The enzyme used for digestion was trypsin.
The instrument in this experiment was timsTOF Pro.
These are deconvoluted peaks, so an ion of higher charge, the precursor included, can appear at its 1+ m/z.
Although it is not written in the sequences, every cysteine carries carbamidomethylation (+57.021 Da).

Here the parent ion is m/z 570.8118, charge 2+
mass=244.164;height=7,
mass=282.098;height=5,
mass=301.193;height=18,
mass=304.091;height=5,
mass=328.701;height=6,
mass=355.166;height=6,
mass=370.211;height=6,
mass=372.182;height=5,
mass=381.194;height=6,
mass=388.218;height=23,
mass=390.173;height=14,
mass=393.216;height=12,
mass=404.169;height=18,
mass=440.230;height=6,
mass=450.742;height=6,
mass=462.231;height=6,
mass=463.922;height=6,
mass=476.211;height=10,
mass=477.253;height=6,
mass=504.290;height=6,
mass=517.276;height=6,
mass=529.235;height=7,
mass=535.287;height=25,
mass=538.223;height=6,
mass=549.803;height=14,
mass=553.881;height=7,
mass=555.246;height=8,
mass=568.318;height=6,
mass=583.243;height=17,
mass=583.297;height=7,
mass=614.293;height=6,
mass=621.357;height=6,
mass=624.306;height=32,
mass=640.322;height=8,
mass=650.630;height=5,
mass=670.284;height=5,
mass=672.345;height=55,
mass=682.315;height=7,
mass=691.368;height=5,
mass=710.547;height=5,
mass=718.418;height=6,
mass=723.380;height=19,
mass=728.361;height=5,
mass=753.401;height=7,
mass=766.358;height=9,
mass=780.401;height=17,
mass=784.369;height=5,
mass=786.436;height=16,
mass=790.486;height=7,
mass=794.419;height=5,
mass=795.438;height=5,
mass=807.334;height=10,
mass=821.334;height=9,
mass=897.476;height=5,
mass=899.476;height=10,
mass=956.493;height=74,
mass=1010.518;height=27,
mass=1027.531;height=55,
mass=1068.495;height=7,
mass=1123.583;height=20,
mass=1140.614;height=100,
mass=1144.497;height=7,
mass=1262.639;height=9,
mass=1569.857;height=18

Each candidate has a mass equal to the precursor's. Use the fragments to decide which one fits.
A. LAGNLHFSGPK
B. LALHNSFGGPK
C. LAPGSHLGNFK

A
How many b and y ions does each candidate match? 9 for A, 4 for B and 2 for C.

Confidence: 99%
What each peak is: [(244.164, "y2"), (370.211, "y4-H2O"), (388.218, "y4"), (393.216, "y7^2+"), (440.230, "b9-H2O^2+"), (517.276, "y5-H2O"), (535.287, "y5"), (672.345, "y6"), (753.401, "b7"), (899.476, "y8"), (956.493, "y9"), (1010.518, "y10-NH3"), (1027.531, "y10"), (1140.614, "prec")]